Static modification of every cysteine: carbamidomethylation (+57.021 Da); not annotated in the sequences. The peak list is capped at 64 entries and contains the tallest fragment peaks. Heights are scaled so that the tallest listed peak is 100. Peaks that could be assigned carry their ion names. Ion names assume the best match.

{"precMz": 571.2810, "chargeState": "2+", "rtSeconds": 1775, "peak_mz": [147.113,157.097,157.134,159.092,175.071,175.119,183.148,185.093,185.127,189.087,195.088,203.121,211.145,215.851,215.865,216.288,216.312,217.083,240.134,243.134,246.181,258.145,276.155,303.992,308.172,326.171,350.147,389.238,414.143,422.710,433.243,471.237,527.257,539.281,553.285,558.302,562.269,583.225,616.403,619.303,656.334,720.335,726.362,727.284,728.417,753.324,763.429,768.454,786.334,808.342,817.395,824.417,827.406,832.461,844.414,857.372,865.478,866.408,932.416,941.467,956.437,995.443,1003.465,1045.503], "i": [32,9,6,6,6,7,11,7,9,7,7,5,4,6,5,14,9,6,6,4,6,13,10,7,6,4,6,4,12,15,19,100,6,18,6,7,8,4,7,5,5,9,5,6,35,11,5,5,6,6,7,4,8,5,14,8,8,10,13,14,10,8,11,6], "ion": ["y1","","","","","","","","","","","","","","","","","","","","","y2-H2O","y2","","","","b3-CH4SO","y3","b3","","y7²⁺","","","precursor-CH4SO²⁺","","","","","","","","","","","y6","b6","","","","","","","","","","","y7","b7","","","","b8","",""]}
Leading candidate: M(ox)EHPELLEK
Match confidence: 99%
Close rivals: nothing close
Modifications: oxidation on M1 | Precursor error: -0.9 ppm | Matched intensity: 29% | Cleavages seen: 5 of 8 | Protein: Glutathione S-transferase kappa (GSTK1, A0AAA9TW47) | Location: 108-116 | Organism: Bos taurus | Measured neutral mass: 1140.547 Da | Residues the ladder does not order: M1-E2, P4-L6

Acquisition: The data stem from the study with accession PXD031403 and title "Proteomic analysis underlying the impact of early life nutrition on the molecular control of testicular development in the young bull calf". Sample organism: Bos taurus. Sample conditions: material: testes parenchyma. Proteins were digested with trypsin. Instrument: Q Exactive, HCD.